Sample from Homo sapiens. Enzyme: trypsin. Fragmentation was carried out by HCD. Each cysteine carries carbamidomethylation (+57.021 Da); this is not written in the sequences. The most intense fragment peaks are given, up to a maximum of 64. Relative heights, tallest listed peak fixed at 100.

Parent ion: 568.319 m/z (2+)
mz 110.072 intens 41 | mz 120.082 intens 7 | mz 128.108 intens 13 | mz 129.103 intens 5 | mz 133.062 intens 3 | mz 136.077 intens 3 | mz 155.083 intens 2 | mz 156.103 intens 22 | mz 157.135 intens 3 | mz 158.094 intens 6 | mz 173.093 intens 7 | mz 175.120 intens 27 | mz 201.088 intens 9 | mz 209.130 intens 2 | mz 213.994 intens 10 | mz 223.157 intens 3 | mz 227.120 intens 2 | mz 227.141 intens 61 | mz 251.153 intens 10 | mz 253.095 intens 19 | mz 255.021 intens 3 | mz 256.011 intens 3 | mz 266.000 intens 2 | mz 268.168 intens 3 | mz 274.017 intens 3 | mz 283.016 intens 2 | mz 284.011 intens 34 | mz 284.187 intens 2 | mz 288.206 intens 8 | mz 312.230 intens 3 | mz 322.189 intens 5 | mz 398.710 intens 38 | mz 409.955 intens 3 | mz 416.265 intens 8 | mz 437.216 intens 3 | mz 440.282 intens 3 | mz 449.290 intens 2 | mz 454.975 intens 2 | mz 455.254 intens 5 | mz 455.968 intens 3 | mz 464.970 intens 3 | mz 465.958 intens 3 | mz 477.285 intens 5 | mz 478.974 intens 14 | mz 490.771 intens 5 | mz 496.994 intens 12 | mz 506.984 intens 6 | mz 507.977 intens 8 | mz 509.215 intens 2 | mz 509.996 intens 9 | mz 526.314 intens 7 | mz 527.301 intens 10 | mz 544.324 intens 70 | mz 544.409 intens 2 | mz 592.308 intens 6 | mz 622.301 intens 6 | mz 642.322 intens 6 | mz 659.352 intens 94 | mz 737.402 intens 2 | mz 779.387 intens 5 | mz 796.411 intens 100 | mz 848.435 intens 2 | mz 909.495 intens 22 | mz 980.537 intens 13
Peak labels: {"imm H": 110.07, "a1": 128.11, "b1": 156.10, "y1-NH3": 158.09, "y1": 175.12, "b2-H2O": 209.13, "int. LH-CO": 223.16, "b2": 227.14, "int. LH": 251.15, "int. HD": 253.10, "y2": 288.21, "a3": 312.23, "int. ALH": 322.19, "y6^2+": 398.71, "y3": 416.27, "int. ALHD": 437.22, "a4": 449.29, "y7^2+": 455.25, "b4": 477.29, "y8^2+": 490.77, "int. HDQQ": 509.22, "y4-H2O": 526.31, "y4-NH3": 527.30, "y4": 544.32, "b5": 592.31, "y5-NH3": 642.32, "y5": 659.35, "y6-NH3": 779.39, "y6": 796.41, "b7": 848.44, "y7": 909.50, "y8": 980.54}
Sequences that fit:
1. (ac)-LALHDQQLR, 0.99
Protein: Vimentin-type intermediate filament-associated coiled-coil protein (VMAC, Q2NL98)
Residues the ladder does not order: none